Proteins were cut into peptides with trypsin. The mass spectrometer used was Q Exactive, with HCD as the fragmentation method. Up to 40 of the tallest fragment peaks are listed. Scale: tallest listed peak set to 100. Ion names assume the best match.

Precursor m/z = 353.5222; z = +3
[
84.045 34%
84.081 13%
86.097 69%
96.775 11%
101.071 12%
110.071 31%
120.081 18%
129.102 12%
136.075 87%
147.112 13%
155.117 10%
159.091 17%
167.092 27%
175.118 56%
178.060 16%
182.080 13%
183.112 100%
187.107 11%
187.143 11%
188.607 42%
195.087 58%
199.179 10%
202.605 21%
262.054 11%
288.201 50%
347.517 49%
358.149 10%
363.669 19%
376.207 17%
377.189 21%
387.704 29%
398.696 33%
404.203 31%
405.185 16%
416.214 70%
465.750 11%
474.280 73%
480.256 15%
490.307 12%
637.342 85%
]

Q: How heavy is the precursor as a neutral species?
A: From (m/z − 1.00728) × 3 we get 1057.545 Da.

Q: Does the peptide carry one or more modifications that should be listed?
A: No reportable modification.

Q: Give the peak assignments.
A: 175.118 -> y1; 288.201 -> y2; 474.280 -> y3; 637.342 -> y4; 387.704 -> y5²⁺; 416.214 -> y6²⁺; 465.750 -> y7²⁺; 404.203 -> b4-H2O; 405.185 -> b4-NH3; 202.605 -> b4-H2O²⁺; 101.071 -> a1; 347.517 -> precursor-H2O³⁺; 167.092 -> GH-CO internal; 195.087 -> GH internal; 358.149 -> GHY internal; 84.045 -> Q-NH3 immonium; 86.097 -> L/I immonium; 110.071 -> H immonium; 136.075 -> Y immonium; 159.091 -> W immonium

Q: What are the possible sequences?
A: QVGHYWLR
Assignment confidence: very high

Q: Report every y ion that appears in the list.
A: y1, y2, y3, y4, y5, y6 and y7.

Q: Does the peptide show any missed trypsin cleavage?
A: Count: 0.